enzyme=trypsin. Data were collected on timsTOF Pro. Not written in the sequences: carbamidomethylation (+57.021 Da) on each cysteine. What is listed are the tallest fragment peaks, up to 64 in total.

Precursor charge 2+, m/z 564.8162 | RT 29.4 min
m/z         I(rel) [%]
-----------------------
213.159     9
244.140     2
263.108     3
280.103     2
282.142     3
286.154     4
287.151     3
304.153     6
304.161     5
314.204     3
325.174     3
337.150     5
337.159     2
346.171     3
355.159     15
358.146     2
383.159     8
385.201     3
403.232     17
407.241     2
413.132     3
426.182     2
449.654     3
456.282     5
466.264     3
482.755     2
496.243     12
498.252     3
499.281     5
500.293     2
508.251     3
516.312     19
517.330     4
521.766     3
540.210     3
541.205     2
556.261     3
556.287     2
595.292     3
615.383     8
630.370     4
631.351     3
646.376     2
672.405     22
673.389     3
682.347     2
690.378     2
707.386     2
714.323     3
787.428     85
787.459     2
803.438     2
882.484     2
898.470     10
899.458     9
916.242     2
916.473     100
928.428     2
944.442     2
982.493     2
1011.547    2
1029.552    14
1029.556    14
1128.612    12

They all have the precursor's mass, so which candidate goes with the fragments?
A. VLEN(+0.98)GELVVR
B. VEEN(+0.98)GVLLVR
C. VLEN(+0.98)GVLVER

The answer is C.

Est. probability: 99%
Labelled peaks: b2 213.16, y2-H2O 286.15, y2 304.16, a3 314.20, y3 403.23, b5-H2O 496.24, y4-NH3 499.28, y4 516.31, y5 615.38, y6 672.41, y7 787.43, y8-H2O 898.47, y8-NH3 899.46, y8 916.47, y9-H2O 1011.55, y9 1029.56